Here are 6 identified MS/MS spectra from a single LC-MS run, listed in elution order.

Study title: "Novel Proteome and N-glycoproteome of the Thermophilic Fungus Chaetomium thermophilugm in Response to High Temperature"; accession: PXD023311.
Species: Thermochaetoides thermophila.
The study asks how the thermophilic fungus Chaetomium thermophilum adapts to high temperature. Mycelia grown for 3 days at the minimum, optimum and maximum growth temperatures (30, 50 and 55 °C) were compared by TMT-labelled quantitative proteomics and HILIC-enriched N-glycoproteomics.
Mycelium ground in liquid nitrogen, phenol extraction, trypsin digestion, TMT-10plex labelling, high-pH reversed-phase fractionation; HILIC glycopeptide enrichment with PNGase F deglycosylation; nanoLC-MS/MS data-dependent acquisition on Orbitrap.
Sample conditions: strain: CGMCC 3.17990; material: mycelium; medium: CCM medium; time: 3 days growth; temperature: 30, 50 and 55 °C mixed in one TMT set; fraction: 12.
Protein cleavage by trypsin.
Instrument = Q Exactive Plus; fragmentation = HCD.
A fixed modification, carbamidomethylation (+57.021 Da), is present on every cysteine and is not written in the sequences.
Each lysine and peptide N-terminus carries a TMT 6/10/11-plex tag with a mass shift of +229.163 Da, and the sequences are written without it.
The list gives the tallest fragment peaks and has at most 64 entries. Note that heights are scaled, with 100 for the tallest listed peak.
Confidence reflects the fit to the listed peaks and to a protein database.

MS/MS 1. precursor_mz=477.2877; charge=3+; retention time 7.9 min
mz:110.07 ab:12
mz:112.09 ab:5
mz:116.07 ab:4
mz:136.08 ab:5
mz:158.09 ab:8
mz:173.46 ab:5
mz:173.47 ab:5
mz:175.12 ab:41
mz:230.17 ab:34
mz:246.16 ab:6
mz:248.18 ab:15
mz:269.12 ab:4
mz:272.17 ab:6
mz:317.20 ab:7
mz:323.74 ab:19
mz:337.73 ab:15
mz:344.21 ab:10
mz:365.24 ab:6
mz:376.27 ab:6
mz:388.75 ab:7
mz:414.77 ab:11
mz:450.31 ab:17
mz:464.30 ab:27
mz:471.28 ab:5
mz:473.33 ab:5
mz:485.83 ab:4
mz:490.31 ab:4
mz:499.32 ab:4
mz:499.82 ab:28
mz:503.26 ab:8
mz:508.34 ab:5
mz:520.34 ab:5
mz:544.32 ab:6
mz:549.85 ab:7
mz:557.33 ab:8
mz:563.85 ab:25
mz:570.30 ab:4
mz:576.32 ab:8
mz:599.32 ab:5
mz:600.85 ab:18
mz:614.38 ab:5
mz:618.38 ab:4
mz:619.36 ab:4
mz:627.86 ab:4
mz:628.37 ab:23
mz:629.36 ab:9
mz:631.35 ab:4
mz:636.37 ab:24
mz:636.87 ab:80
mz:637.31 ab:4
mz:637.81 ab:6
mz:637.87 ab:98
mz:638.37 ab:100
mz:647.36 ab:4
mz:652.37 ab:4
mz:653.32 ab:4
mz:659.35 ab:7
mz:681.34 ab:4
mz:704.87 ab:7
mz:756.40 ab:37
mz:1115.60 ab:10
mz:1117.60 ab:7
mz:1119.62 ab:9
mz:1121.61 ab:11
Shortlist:
#1 SKPGVAQER: 0.99
From protein: Dolichyl-phosphate-mannose--protein mannosyltransferase (CTHT_0011540, G0S0X1)
Assignments: 175.12 y1 +R, 503.26 y4 +AQE, 659.35 y6 +GV, 756.40 y7 +P, 557.33 y8^2+ +K, 317.20 b1 +S, 337.73 b2^2+ +K, 414.77 b4^2+ +PG, 464.30 b5^2+ +V, 499.82 b6^2+ +A, 563.85 b7^2+ +Q, 628.37 b8^2+ +E, 158.09 y1-NH3, 619.36 b8-H2O^2+, 471.28 precursor-H2O^3+, 112.09 imm. R-NH3, 230.17 cleaved tag

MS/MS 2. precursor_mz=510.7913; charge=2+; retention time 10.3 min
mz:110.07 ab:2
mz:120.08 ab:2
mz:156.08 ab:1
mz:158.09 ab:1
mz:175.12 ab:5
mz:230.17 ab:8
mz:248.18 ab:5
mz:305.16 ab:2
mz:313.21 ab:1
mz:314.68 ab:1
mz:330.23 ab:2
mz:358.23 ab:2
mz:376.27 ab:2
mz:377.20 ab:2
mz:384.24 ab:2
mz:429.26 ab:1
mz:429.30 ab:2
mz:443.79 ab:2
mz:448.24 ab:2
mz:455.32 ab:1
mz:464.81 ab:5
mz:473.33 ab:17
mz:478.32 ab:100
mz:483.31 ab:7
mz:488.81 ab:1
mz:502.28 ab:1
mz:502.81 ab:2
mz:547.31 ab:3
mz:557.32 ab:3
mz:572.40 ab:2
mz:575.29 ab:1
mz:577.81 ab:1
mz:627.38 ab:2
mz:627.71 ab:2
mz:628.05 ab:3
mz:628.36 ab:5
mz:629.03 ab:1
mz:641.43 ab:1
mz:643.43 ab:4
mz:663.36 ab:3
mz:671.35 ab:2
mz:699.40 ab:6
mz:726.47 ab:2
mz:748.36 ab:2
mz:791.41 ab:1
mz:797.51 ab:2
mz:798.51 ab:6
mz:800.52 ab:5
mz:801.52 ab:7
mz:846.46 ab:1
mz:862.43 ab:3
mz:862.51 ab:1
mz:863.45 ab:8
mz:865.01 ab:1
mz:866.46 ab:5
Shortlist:
#1 QAQAAFR: 0.90
From protein: Putative sequence-specific DNA binding protein (CTHT_0022340, G0S429)
Assignments: 175.12 y1 +R, 663.36 y6, 358.23 b1 +Q, 429.26 b2 +A, 557.32 b3 +Q, 628.36 b4 +A, 699.40 b5 +A, 846.46 b6 +F, 158.09 y1-NH3, 305.16 y2-NH3, 575.29 y5-NH3, 330.23 a1, 502.28 precursor-NH3^2+, 120.08 imm. F, 230.17 cleaved tag

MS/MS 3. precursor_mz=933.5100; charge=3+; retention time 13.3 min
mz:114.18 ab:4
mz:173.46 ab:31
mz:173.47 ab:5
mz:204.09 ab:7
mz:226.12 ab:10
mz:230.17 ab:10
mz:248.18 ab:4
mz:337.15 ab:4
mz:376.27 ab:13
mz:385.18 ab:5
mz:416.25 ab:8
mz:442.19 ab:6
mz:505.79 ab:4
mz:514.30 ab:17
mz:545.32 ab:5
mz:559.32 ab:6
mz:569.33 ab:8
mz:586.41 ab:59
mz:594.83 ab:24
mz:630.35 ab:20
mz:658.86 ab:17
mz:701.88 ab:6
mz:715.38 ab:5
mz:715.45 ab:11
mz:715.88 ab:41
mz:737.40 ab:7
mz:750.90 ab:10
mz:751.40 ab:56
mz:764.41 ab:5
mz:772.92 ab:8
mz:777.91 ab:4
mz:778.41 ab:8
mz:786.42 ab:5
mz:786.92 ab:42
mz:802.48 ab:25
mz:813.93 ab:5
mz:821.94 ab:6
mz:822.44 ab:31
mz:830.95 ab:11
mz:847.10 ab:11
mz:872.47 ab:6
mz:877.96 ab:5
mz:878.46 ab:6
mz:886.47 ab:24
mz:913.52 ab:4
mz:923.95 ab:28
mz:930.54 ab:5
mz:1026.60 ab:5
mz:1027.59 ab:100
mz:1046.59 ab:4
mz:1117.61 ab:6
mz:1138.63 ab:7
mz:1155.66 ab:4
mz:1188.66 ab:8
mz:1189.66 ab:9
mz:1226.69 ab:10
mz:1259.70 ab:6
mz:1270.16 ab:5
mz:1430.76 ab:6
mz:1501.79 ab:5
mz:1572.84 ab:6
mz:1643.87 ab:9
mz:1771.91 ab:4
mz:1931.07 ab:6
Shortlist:
#1 KEDSGAAAAGNAAAQPQSEPLK: 0.99
From protein: RRM domain-containing protein (CTHT_0034440, G0S6C7)
Assignments: 376.27 y1 +K, 586.41 y3 +PL, 715.45 y4 +E, 802.48 y5 +S, 930.54 y6 +Q, 1027.59 y7 +P, 514.30 y7^2+, 1155.66 y8 +Q, 1226.69 y9 +A, 416.25 b3^2+ +KED, 1046.59 b6 +SGA, 1117.61 b7 +A, 559.32 b7^2+, 1188.66 b8 +A, 594.83 b8^2+, 1259.70 b9 +A, 630.35 b9^2+, 658.86 b10^2+ +G, 1430.76 b11 +N, 715.88 b11^2+, 1501.79 b12 +A, 751.40 b12^2+, 1572.84 b13 +A, 786.92 b13^2+, 1643.87 b14 +A, 822.44 b14^2+, 1771.91 b15 +Q, 886.47 b15^2+, 913.52 y6-NH3, 505.79 y7-NH3^2+, 1138.63 y8-NH3, 569.33 y8-H2O^2+, 777.91 b13-H2O^2+, 778.41 b13-NH3^2+, 813.93 b14-NH3^2+, 877.96 b15-NH3^2+, 226.12 internal-QP, 442.19 internal-PQSE, 230.17 cleaved tag, 878.46 b15-NH3^2+ 13C, 1189.66 b8 13C

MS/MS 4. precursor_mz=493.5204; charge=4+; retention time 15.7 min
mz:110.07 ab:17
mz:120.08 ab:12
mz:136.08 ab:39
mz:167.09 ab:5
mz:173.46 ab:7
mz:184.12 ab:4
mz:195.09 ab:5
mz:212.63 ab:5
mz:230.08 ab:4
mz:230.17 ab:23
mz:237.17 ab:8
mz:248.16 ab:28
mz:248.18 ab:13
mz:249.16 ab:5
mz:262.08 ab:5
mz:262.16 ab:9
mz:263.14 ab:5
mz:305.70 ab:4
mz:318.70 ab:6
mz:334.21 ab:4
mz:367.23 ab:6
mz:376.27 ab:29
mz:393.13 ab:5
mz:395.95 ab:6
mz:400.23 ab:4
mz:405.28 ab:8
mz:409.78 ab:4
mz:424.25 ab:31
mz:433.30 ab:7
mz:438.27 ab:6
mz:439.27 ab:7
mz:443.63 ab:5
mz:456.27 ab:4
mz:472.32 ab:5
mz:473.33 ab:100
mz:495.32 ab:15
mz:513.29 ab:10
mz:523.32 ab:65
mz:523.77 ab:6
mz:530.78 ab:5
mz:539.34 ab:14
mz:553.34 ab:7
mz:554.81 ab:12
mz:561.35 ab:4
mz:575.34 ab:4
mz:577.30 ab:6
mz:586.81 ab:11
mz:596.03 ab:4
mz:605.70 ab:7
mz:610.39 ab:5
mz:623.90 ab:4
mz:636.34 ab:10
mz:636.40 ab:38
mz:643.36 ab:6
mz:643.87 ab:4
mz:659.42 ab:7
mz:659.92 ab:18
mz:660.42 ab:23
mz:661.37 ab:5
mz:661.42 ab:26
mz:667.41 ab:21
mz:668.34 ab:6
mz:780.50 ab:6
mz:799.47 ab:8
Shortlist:
#1 HGVLYM(ox)NMIGHPK: 0.99
From protein: 2-nitropropane dioxygenase-like protein (CTHT_0038630, G0S8M6)
Assignments: 376.27 y1 +K, 473.33 y2 +P, 237.17 y2^2+, 610.39 y3 +H, 305.70 y3^2+, 667.41 y4 +G, 334.21 y4^2+, 780.50 y5 +I, 456.27 y6^2+ +M, 513.29 y7^2+ +N, 586.81 y8^2+ +M(ox), 668.34 y9^2+ +Y, 367.23 b1 +H, 184.12 b1^2+, 424.25 b2 +G, 212.63 b2^2+, 523.32 b3 +V, 262.16 b3^2+, 636.40 b4 +L, 318.70 b4^2+, 799.47 b5 +Y, 400.23 b5^2+, 530.78 b7^2+ +M(ox)N, 554.81 y8-CH4SO^2+, 636.34 y9-CH4SO^2+, 495.32 a3, 167.09 internal-GH-CO, 195.09 internal-GH, 262.08 internal-M(ox)N, 393.13 internal-M(ox)NM, 110.07 imm. H, 136.08 imm. Y, 230.17 cleaved tag

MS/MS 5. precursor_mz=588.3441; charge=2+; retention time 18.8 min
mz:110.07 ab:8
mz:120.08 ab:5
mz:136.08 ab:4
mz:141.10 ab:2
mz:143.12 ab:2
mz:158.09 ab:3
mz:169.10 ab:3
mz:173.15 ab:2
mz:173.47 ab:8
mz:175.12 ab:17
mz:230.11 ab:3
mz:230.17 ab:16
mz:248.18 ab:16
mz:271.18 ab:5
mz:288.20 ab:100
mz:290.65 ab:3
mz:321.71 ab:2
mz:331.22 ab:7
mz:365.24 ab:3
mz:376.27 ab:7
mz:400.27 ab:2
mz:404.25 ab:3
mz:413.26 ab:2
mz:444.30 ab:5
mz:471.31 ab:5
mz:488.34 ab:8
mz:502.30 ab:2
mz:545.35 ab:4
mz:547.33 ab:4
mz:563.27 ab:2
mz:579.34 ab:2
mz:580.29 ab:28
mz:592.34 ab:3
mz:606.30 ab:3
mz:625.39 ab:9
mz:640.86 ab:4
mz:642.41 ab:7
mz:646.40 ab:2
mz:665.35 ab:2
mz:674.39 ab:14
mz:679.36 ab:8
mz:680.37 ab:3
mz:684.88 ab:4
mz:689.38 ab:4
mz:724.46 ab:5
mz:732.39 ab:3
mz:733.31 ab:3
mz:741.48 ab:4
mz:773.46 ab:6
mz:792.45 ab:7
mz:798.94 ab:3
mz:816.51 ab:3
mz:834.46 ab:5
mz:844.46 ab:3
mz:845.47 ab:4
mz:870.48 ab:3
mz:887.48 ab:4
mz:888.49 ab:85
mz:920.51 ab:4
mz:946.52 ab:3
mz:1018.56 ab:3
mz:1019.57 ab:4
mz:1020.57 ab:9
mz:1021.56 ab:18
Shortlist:
#1 TLTEVDIR: 0.99
From protein: GST C-terminal domain-containing protein (CTHT_0030670, G0S446)
Assignments: 175.12 y1 +R, 288.20 y2 +I, 502.30 y4 +VD, 732.39 y6 +TE, 845.47 y7 +L, 331.22 b1 +T, 444.30 b2 +L, 545.35 b3 +T, 674.39 b4 +E, 773.46 b5 +V, 888.49 b6 +D, 158.09 y1-NH3, 271.18 y2-NH3, 870.48 b6-H2O, 646.40 a4, 579.34 precursor-H2O^2+, 230.17 cleaved tag

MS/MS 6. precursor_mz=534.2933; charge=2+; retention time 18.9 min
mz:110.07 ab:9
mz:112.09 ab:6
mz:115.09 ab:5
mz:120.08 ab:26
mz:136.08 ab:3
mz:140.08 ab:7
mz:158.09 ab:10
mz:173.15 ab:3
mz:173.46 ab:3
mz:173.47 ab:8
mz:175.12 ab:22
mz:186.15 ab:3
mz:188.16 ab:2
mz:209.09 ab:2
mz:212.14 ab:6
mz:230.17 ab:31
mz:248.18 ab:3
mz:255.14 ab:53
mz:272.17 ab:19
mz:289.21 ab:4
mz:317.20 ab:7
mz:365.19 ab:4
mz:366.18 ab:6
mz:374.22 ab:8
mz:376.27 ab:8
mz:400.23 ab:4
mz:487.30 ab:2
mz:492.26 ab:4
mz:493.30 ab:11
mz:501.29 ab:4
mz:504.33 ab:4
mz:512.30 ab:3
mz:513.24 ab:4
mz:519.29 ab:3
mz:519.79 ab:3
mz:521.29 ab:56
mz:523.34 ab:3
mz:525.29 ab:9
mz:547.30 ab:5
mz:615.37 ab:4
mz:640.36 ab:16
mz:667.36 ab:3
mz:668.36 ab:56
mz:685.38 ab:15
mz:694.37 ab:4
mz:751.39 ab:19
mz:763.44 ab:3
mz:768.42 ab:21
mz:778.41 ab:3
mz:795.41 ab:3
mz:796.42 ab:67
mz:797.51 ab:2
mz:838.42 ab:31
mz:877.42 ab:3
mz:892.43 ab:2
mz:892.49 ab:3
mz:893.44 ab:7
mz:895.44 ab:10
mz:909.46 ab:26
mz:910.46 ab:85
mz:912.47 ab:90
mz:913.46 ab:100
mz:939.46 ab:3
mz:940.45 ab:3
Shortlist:
#1 SGFFQPR: 0.99
From protein: Valine--tRNA ligase, mitochondrial (CTHT_0011860, G0S102)
Assignments: 175.12 y1 +R, 272.17 y2 +P, 400.23 y3 +Q, 547.30 y4 +F, 694.37 y5 +F, 751.39 y6 +G, 317.20 b1 +S, 374.22 b2 +G, 521.29 b3 +F, 668.36 b4 +F, 796.42 b5 +Q, 158.09 y1-NH3, 255.14 y2-NH3, 778.41 b5-H2O, 289.21 a1, 493.30 a3, 640.36 a4, 768.42 a5, 525.29 precursor-H2O^2+, 112.09 imm. R-NH3, 120.08 imm. F, 230.17 cleaved tag